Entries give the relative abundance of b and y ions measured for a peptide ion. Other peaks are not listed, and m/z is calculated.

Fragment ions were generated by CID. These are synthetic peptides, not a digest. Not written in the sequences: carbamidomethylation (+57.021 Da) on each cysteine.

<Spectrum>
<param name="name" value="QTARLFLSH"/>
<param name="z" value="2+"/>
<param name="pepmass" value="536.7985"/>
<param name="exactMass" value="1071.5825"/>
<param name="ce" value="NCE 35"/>
<productMz>917.520 156.077 830.488 243.109 459.264 717.404 356.193 472.769 503.261 415.748 570.336 252.134 422.245 616.345 843.484</productMz>
<rel>1.00 0.48 0.48 0.36 0.32 0.20 0.16 0.16 0.16 0.08 0.08 0.04 0.04 0.04 0.04</rel>
<annotation>"b8" "y1" "b7" "y2" "b8++" "b6" "y3" "y8++" "y4" "b7++" "b5" "y4++" "y7++" "y5" "y7"</annotation>
</Spectrum>

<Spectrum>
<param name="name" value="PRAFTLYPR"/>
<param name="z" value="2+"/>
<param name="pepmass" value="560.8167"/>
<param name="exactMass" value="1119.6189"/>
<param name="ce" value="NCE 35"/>
<productMz>867.472 849.462 796.435 254.161 686.398 512.290 649.367 272.172 548.319 435.235 946.515 175.119 472.267 473.761 573.314 325.198</productMz>
<rel>1.00 0.87 0.29 0.25 0.24 0.22 0.20 0.18 0.17 0.14 0.12 0.07 0.06 0.04 0.04 0.03</rel>
<annotation>"y7" "b7" "y6" "b2" "b6" "y8++" "y5" "y2" "y4" "y3" "b8" "y1" "b4" "b8++" "b5" "b3"</annotation>
</Spectrum>

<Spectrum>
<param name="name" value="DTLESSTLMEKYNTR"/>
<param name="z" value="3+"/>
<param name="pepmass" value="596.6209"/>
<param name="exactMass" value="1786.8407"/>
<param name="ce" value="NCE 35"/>
<productMz>786.390 729.848 665.327 578.295 621.811 459.209 471.229 217.082 527.771 546.241 553.273 330.166 978.445 405.709 390.210 618.295 633.273 807.372 836.914</productMz>
<rel>1.00 0.99 0.66 0.22 0.14 0.09 0.07 0.05 0.05 0.05 0.04 0.03 0.03 0.02 0.01 0.01 0.01 0.01 0.01</rel>
<annotation>"y13++" "y12++" "y11++" "y9++" "y10++" "b4" "y7++" "b2" "y8++" "b5" "y4" "b3" "b9" "y6++" "y3" "b11++" "b6" "b14++" "y14++"</annotation>
</Spectrum>

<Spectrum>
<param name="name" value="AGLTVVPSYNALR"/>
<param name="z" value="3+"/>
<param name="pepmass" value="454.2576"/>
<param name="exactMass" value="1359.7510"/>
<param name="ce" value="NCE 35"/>
<productMz>442.266 410.719 460.253 473.283 541.334 288.203 318.677 359.240 636.346 723.378 237.145 820.431 242.150 343.198</productMz>
<rel>1.00 0.26 0.12 0.08 0.05 0.03 0.03 0.03 0.03 0.03 0.02 0.02 0.01 0.01</rel>
<annotation>"b5" "y7++" "y8++" "y4" "b6" "y2" "y5++" "y3" "y5" "y6" "y4++" "y7" "b3" "b4"</annotation>
</Spectrum>

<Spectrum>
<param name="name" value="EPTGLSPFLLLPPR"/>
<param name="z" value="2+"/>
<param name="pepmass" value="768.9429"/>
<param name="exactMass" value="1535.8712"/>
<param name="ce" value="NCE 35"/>
<productMz>369.224 952.598 1039.630 482.309 1168.661 595.393 942.493 585.288 498.256 655.895 708.477 1055.577 1152.714 272.172 829.409 1209.735 520.319 855.545</productMz>
<rel>1.00 0.61 0.58 0.26 0.22 0.11 0.08 0.05 0.04 0.04 0.04 0.04 0.03 0.02 0.02 0.02 0.01 0.01</rel>
<annotation>"y3" "y8" "y9" "y4" "b11" "y5" "b9" "b6" "b5" "y12++" "y6" "b10" "y10" "y2" "b8" "y11" "y9++" "y7"</annotation>
</Spectrum>

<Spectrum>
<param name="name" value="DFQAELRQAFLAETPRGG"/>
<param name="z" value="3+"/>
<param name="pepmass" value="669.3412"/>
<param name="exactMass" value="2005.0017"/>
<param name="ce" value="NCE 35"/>
<productMz>695.859 660.341 603.799 687.342 616.305 810.904 760.381 651.849 487.262 386.215 800.426 530.265 1059.522 1206.590 947.495 808.431 704.325 591.241 400.717 474.251 772.913 872.460 462.198 494.746 708.391 860.426 937.481 1319.674 344.175 391.161 573.799 988.485 263.103 289.162</productMz>
<rel>1.00 0.98 0.77 0.73 0.62 0.62 0.50 0.43 0.38 0.36 0.27 0.26 0.10 0.10 0.09 0.08 0.06 0.05 0.04 0.04 0.04 0.04 0.03 0.03 0.03 0.03 0.03 0.03 0.02 0.02 0.02 0.02 0.01 0.01</rel>
<annotation>"b12++" "b11++" "b10++" "y7" "y6" "b14++" "b13++" "y12++" "y5" "y4" "y8" "b9++" "b9" "b10" "y9" "y15++" "b6" "b5" "y8++" "y9++" "y14++" "y16++" "b4" "b8++" "y13++" "b7" "b16++" "b11" "y7++" "b3" "y11++" "b8" "b2" "y3"</annotation>
</Spectrum>

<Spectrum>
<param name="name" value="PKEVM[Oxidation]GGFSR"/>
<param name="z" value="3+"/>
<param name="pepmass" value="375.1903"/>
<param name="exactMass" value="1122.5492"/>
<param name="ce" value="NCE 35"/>
<productMz>523.262 513.755 409.219 262.151 466.241 335.652 301.154 205.113 454.266 385.187 226.155 358.176 175.119 329.665 431.710 601.301</productMz>
<rel>1.00 0.59 0.36 0.29 0.24 0.21 0.10 0.08 0.08 0.06 0.05 0.05 0.03 0.02 0.02 0.02</rel>
<annotation>"y5" "y9++" "y3" "y2" "y4" "y6++" "b5++" "y3++" "b4" "y7++" "b2" "b7++" "y1" "b6++" "b8++" "b5"</annotation>
</Spectrum>